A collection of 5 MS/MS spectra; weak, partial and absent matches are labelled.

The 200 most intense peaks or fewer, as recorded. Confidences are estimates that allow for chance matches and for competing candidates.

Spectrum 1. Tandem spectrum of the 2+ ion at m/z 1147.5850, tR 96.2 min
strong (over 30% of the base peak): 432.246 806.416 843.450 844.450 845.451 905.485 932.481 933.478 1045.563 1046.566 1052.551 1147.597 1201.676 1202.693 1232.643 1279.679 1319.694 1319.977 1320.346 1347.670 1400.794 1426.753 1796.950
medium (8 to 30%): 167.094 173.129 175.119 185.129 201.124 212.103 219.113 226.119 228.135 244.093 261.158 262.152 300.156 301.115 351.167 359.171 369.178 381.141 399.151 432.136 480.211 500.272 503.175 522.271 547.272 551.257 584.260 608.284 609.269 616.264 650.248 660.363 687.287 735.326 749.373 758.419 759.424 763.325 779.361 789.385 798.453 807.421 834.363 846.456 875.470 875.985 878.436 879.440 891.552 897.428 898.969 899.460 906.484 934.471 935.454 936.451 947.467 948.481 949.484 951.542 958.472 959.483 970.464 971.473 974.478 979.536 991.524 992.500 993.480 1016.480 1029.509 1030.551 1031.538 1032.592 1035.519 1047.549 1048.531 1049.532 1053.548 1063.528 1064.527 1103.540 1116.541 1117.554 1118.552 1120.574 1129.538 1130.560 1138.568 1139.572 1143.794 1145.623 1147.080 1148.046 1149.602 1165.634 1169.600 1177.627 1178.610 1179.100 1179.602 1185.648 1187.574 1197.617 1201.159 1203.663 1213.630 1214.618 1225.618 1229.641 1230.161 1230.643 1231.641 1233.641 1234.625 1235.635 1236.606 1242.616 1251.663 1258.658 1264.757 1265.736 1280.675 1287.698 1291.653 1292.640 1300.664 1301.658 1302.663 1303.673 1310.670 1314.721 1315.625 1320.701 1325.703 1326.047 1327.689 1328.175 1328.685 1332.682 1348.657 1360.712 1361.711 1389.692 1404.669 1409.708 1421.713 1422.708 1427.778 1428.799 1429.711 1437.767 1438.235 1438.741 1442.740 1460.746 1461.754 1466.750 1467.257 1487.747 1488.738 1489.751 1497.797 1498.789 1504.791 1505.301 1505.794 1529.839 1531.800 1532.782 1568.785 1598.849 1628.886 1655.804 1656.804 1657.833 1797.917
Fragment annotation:
m/z 201.124: a2
m/z 261.158: y2
m/z 351.167: b4-H2O
m/z 369.178: b4
m/z 480.211: b5-H2O
m/z 522.271: y4
m/z 779.361: b8-H2O
m/z 789.385: y7-NH3
m/z 806.416: y7
m/z 807.421: y7 iso1
m/z 898.969: y16²⁺
m/z 905.485: y8
m/z 906.484: y8 iso1
m/z 1035.519: y9-NH3
m/z 1052.551: y9
m/z 1053.548: y9 iso1
m/z 1138.568: p-H2O²⁺
m/z 1165.634: y10
m/z 1242.616: b12
m/z 1279.679: y11
m/z 1280.675: y11 iso1
m/z 1389.692: b13
m/z 1409.708: y12-NH3
m/z 1426.753: y12
m/z 1460.746: a14
m/z 1461.754: a14 iso1
m/z 1488.738: b14
m/z 1489.751: b14 iso1
m/z 1497.797: y13
m/z 1498.789: y13 iso1
m/z 1598.849: y14
m/z 1796.950: y16
Top candidate: VEGT(-18.01)EPTTAFNLFVGNLNFNK, probability 0.50 or VE(-18.01)GTEPTTAFNLFVGNLNFNK, probability 0.35
Too few site-determining ions to place the modification firmly.

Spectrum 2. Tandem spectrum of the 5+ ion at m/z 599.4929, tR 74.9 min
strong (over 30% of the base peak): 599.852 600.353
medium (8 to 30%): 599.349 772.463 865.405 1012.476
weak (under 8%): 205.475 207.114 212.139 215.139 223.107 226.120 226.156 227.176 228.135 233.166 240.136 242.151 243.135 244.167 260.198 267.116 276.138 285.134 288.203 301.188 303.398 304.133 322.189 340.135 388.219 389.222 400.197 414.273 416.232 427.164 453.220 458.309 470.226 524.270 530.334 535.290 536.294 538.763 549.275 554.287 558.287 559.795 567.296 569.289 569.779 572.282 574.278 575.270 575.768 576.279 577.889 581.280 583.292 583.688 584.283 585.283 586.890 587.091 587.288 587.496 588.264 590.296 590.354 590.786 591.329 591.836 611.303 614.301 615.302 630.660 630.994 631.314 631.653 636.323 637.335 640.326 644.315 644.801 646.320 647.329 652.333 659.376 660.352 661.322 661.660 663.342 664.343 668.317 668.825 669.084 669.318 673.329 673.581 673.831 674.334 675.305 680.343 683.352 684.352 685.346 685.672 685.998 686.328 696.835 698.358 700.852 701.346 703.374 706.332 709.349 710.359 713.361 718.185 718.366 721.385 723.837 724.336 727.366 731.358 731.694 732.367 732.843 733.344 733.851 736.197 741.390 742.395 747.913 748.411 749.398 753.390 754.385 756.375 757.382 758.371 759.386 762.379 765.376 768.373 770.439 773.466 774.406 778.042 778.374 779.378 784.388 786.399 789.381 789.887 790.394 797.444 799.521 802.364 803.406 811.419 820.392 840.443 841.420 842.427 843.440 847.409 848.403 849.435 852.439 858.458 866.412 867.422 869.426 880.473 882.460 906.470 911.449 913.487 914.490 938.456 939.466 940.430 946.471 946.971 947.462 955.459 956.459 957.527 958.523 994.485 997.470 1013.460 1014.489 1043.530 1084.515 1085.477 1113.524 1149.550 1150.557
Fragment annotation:
m/z 215.139: int(LT)
m/z 226.156: y2-H2O
m/z 240.136: b2-CH4SO
m/z 243.135: int(IE)
m/z 244.167: y2
m/z 276.138: a2
m/z 285.134: int(HF)
m/z 301.188: y3
m/z 304.133: b2
m/z 388.219: y4
m/z 389.222: y4 iso1
m/z 470.226: b7²⁺
m/z 535.290: y5
m/z 536.294: y5 iso1
m/z 569.289: y15³⁺
m/z 575.270: y10²⁺
m/z 575.768: y10²⁺ iso1
m/z 587.288: b9²⁺
m/z 588.264: b4
m/z 631.314: y17³⁺
m/z 631.653: y17³⁺ iso1
m/z 644.801: b10²⁺
m/z 646.320: y6-NH3
m/z 647.329: y6-NH3 iso1
m/z 661.322: b16³⁺
m/z 661.660: b16³⁺ iso1
m/z 663.342: y6
m/z 664.343: y6 iso1
m/z 668.317: y12²⁺
m/z 685.672: y18³⁺
m/z 701.346: b5
m/z 710.359: b17³⁺
m/z 723.837: y13-H2O²⁺
m/z 724.336: y13-NH3²⁺
m/z 731.358: y19³⁺
m/z 731.694: y19³⁺ iso1
m/z 732.843: y13²⁺
m/z 733.344: y13²⁺ iso1
m/z 733.851: y13²⁺ iso2
m/z 756.375: b12-H2O²⁺
m/z 765.376: b12²⁺
m/z 778.374: y7
m/z 779.378: y7 iso1
m/z 784.388: b6-H2O
m/z 789.381: y14²⁺
m/z 789.887: y14²⁺ iso1
m/z 790.394: y14²⁺ iso2
m/z 820.392: b20³⁺
m/z 847.409: y8-H2O
m/z 865.405: y8
m/z 866.412: y8 iso1
m/z 867.422: y8 iso2
m/z 869.426: b21³⁺
m/z 939.466: b7
m/z 946.471: y17²⁺
m/z 946.971: y17²⁺ iso1
m/z 994.485: y9-H2O
m/z 1012.476: y9
m/z 1084.515: b8-H2O
m/z 1149.550: y10
m/z 1150.557: y10 iso1
Top candidate: (+57.02)-M(+15.99)VHFLTHYADKIESVHFSDQFSGPK, probability 0.60

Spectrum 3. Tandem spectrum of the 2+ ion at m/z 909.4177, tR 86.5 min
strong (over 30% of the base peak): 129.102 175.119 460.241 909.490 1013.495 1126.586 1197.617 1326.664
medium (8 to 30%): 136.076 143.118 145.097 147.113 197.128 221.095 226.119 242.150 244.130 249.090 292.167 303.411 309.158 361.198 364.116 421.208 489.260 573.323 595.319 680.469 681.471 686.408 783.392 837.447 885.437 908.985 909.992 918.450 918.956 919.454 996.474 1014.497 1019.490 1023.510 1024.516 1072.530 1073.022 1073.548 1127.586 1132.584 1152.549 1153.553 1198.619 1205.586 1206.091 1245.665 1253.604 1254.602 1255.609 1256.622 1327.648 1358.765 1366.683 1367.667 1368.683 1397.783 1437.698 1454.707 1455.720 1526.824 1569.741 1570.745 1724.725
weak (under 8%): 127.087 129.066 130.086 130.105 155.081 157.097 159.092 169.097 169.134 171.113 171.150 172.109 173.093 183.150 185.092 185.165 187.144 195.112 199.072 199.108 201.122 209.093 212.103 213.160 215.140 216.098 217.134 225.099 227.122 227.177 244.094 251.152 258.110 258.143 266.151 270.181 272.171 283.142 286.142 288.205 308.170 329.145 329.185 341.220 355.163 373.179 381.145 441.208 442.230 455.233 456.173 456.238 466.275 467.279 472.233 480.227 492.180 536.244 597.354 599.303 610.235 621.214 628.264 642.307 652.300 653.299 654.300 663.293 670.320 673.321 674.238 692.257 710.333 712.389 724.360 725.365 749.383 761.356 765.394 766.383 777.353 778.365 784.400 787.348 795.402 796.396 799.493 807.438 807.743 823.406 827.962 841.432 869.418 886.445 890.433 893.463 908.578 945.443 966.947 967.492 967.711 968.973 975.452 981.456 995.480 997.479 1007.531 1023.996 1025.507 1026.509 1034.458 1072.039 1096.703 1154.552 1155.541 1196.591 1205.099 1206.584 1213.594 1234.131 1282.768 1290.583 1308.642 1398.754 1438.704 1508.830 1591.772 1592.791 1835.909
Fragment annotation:
m/z 159.092: W immonium
m/z 175.119: y1
m/z 185.092: b2-CH4SO
m/z 221.095: a2
m/z 249.090: b2
m/z 329.145: int(QEA)
m/z 361.198: y2
m/z 364.116: b3
m/z 442.230: int(QEAI)
m/z 472.233: y3-NH3
m/z 489.260: y3
m/z 492.180: b4
m/z 599.303: y9²⁺
m/z 621.214: b5
m/z 674.238: b6-H2O
m/z 692.257: b6
m/z 885.437: y6
m/z 886.445: y6 iso1
m/z 995.480: y7-H2O
m/z 996.474: y7-NH3
m/z 997.479: y7-NH3 iso1
m/z 1013.495: y7
m/z 1014.497: y7 iso1
m/z 1126.586: y8
m/z 1127.586: y8 iso1
m/z 1197.617: y9
m/z 1198.619: y9 iso1
m/z 1308.642: y10-H2O
m/z 1326.664: y10
m/z 1437.698: y11-NH3
m/z 1438.704: y11-NH3 iso1
m/z 1454.707: y11
m/z 1455.720: y11 iso1
m/z 1569.741: y12
m/z 1570.745: y12 iso1
Top candidate: M(+15.99)TDQEAIQD(-18.01)LWQWR, probability 0.85

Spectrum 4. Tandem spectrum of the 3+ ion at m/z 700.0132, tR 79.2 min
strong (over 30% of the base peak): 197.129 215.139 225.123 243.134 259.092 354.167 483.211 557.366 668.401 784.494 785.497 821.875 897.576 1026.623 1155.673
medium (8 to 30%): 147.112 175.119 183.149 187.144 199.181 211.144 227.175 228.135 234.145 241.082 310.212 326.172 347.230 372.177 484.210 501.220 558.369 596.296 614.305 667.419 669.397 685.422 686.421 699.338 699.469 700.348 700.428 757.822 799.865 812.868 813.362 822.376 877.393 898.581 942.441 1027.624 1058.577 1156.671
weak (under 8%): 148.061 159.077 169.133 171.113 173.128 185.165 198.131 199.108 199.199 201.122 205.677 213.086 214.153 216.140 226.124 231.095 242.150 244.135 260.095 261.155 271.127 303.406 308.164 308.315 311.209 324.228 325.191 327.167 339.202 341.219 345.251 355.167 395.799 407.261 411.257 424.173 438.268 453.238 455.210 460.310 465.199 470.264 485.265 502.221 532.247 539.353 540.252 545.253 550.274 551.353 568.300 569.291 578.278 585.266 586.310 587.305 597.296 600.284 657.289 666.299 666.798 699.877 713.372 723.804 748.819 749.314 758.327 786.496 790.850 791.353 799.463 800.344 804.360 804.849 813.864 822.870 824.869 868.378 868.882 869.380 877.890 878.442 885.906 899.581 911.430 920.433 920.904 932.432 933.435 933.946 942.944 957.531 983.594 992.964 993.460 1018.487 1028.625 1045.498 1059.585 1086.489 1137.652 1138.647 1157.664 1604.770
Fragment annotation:
m/z 147.112: y1
m/z 187.144: a2
m/z 197.129: b2-H2O
m/z 198.131: b2-H2O iso1
m/z 215.139: b2
m/z 216.140: b2 iso1
m/z 261.155: y2
m/z 310.212: b3-H2O
m/z 339.202: int(LQP)
m/z 438.268: b4-H2O
m/z 532.247: y5-H2O
m/z 550.274: y5
m/z 723.804: y13²⁺
m/z 812.868: y15-H2O²⁺
m/z 821.875: y15²⁺
m/z 822.376: y15²⁺ iso1
m/z 877.393: y16-NH3²⁺
m/z 877.890: y16-NH3²⁺ iso1
m/z 878.442: y8
m/z 885.906: y16²⁺
m/z 933.435: y17-H2O²⁺
m/z 933.946: y17-NH3²⁺
m/z 942.441: y17²⁺
m/z 942.944: y17²⁺ iso1
m/z 992.964: y18²⁺
m/z 993.460: y18²⁺ iso1
Top candidate: LTLQPVDNSTISLQMGTNK with a calcium ion in place of two protons (+37.947 Da) (unlocalised), probability 0.30

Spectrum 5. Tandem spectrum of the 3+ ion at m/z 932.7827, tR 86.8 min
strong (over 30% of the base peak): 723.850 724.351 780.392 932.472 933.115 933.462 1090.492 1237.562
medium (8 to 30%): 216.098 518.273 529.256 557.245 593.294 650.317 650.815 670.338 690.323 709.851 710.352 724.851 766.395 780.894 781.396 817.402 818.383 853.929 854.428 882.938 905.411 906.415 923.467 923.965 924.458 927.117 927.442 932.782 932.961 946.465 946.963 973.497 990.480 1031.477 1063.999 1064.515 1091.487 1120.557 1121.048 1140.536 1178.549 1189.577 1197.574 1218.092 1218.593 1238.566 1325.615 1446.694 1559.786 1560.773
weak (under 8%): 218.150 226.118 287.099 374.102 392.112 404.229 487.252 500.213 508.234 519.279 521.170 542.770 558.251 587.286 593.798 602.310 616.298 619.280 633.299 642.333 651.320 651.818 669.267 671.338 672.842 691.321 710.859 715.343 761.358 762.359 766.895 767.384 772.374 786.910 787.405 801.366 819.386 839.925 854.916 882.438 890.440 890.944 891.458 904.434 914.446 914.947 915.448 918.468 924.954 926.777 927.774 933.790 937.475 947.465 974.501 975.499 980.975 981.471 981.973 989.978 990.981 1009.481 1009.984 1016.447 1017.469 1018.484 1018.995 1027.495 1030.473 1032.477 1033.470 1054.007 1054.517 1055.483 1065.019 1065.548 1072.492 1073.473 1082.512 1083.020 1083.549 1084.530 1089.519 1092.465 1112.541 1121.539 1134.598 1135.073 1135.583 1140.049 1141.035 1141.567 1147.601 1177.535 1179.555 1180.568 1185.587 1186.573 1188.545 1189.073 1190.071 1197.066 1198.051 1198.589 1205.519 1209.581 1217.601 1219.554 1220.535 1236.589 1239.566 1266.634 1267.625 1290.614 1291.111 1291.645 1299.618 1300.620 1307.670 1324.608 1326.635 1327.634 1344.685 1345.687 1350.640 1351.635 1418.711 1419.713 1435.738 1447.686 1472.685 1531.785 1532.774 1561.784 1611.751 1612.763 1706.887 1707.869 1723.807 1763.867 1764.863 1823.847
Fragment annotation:
m/z 216.098: b3
m/z 218.150: y2
m/z 287.099: int(GN(+0.98)N)
m/z 404.229: y3
m/z 487.252: b9²⁺
m/z 508.234: y10-H2O²⁺
m/z 518.273: y4
m/z 519.279: y4 iso1
m/z 529.256: a6
m/z 557.245: b6
m/z 558.251: b6 iso1
m/z 587.286: int(PDNFI)
m/z 593.294: b11²⁺
m/z 593.798: b11²⁺ iso1
m/z 619.280: y12²⁺
m/z 633.299: y5
m/z 642.333: a7
m/z 650.317: b12²⁺
m/z 650.815: b12²⁺ iso1
m/z 651.320: b12²⁺ iso2
m/z 651.818: b12²⁺ iso3
m/z 670.338: b7
m/z 671.338: b7 iso1
m/z 690.323: y6
m/z 691.321: y6 iso1
m/z 715.343: b13-NH3²⁺
m/z 723.850: b13²⁺
m/z 724.351: b13²⁺ iso1
m/z 724.851: b13²⁺ iso2
m/z 761.358: y7
m/z 762.359: y7 iso1
m/z 780.392: b14²⁺
m/z 780.894: b14²⁺ iso1
m/z 781.396: b14²⁺ iso2
m/z 801.366: y8-NH3
m/z 817.402: b8
m/z 818.383: y8
m/z 819.386: y8 iso1
m/z 853.929: b15²⁺
m/z 854.428: b15²⁺ iso1
m/z 882.438: b16²⁺
m/z 882.938: b16²⁺ iso1
m/z 905.411: y9
m/z 906.415: y9 iso1
m/z 926.777: p-H2O³⁺
m/z 927.117: p-NH3³⁺
m/z 932.782: p³⁺
m/z 933.115: p³⁺ iso1
m/z 937.475: b17-H2O²⁺
m/z 946.465: b17²⁺
m/z 946.963: b17²⁺ iso1
m/z 947.465: b17²⁺ iso2
m/z 973.497: b9
m/z 974.501: b9 iso1
m/z 975.499: b9 iso2
m/z 980.975: b18-H2O²⁺
m/z 981.471: b18-NH3²⁺
m/z 981.973: b18-NH3²⁺ iso1
m/z 989.978: b18²⁺
m/z 990.480: y18²⁺
m/z 990.981: y18²⁺ iso1
m/z 1009.481: b19-H2O²⁺
m/z 1009.984: b19-H2O²⁺ iso1
m/z 1016.447: y10-NH3
m/z 1018.484: b19²⁺
m/z 1018.995: b19²⁺ iso1
m/z 1054.007: b20²⁺
m/z 1054.517: b20²⁺ iso1
m/z 1055.483: y19-NH3²⁺
m/z 1063.999: y19²⁺
m/z 1072.492: y11-H2O
m/z 1073.473: y11-NH3
m/z 1082.512: b21²⁺
m/z 1083.020: b21²⁺ iso1
m/z 1090.492: y11
m/z 1091.487: y11 iso1
m/z 1120.557: y20²⁺
m/z 1140.049: b22²⁺
m/z 1185.587: b11
m/z 1188.545: b23-NH3²⁺
m/z 1189.073: y21²⁺
m/z 1189.577: y21²⁺ iso1
m/z 1190.071: y21²⁺ iso2
m/z 1197.066: b23²⁺
m/z 1197.574: b23²⁺ iso1
m/z 1217.601: y22²⁺
m/z 1218.092: y22²⁺ iso1
m/z 1218.593: y22²⁺ iso2
m/z 1219.554: y12-H2O
m/z 1220.535: y12-NH3
m/z 1237.562: y12
m/z 1238.566: y12 iso1
m/z 1239.566: y12 iso2
m/z 1299.618: b12
m/z 1300.620: b12 iso1
m/z 1325.615: b25²⁺
m/z 1326.635: y24²⁺
m/z 1350.640: y13
m/z 1351.635: y13 iso1
m/z 1446.694: b13
m/z 1447.686: b13 iso1
m/z 1531.785: a14
m/z 1559.786: b14
m/z 1611.751: y15
m/z 1612.763: y15 iso1
m/z 1763.867: b16
m/z 1764.863: b16 iso1
m/z 1823.847: y17
Top candidate: SGAFGHLFRPDNFIFGQSGAGN(+0.98)NWAK, probability 0.95

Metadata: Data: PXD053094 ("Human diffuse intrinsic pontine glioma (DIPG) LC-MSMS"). The biological material was derived from Homo sapiens. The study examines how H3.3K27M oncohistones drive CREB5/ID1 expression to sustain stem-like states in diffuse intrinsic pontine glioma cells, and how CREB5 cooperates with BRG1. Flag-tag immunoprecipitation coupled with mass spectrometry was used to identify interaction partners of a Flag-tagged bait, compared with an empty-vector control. Experimental condition: material: anti-Flag immunoprecipitate from whole-cell lysate; extract: Flag affinity pull-down, SDS-PAGE gel bands. Cleavage enzyme: trypsin. Run on Q Exactive HF, fragmented with HCD.